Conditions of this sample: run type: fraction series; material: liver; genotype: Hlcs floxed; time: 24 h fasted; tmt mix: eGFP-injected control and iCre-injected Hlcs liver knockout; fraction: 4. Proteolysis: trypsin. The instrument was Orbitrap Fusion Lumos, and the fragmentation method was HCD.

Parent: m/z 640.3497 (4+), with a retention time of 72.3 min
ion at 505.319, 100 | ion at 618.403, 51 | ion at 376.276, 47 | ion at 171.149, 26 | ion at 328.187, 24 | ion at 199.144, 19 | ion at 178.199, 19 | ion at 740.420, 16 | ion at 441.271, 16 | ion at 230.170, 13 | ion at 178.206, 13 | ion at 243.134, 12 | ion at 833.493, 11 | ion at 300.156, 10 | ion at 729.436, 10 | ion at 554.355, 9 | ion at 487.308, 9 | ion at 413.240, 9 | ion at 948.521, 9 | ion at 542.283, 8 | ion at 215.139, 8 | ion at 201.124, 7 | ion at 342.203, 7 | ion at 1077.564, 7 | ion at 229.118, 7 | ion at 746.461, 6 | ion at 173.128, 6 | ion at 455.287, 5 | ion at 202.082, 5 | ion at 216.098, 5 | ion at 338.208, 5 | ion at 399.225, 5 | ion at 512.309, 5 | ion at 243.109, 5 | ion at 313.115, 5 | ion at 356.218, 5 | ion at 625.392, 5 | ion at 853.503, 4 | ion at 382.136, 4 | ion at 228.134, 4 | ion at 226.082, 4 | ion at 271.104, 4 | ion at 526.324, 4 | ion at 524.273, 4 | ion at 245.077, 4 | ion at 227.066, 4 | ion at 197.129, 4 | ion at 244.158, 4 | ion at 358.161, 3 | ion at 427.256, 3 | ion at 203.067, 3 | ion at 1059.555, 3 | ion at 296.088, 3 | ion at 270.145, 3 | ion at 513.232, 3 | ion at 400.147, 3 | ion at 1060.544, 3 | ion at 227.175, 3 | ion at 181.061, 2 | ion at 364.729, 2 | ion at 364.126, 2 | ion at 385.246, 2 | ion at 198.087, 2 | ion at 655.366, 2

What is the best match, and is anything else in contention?
VVELLADIVQNSSLEDSQIEK(tmt)
Confidence: 99%

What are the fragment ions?
376.276 -> y1, 505.319 -> y2, 618.403 -> y3, 746.461 -> y4, 833.493 -> y5, 948.521 -> y6, 1077.564 -> y7, 1059.555 -> y17²⁺, 199.144 -> b2, 328.187 -> b3, 441.271 -> b4, 554.355 -> b5, 625.392 -> b6, 740.420 -> b7, 853.503 -> b8, 487.308 -> y2-H2O, 244.158 -> y2-H2O²⁺, 729.436 -> y4-NH3, 364.729 -> y4-H2O²⁺, 1060.544 -> y7-NH3, 171.149 -> a2, 173.128 -> internal-SL-CO, 198.087 -> internal-SQ-H2O, 201.124 -> internal-SL, 202.082 -> internal-NS, 203.067 -> internal-DS, 215.139 -> internal-EL-CO, 216.098 -> internal-SQ, 227.066 -> internal-ED-H2O, 227.175 -> internal-LL, 228.134 -> internal-VQ, 229.118 -> internal-VE, 243.109 -> internal-QN, 243.134 -> internal-EL, 245.077 -> internal-ED, 300.156 -> internal-LAD, 338.208 -> internal-ELL-H2O, 342.203 -> internal-VEL, 356.218 -> internal-ELL, 358.161 -> internal-LED, 399.225 -> internal-ADIV, 413.240 -> internal-LLAD, 427.256 -> internal-ELLA, 455.287 -> internal-VELL, 230.170 -> intact tag

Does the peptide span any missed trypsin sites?
None present.

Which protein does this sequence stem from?
Cytochrome b-c1 complex subunit 1, mitochondrial (Uqcrc1, Q9CZ13), residues 143 to 163.

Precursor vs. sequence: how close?
Compared with the calculated m/z (640.3495), the error amounts to +0.3 ppm.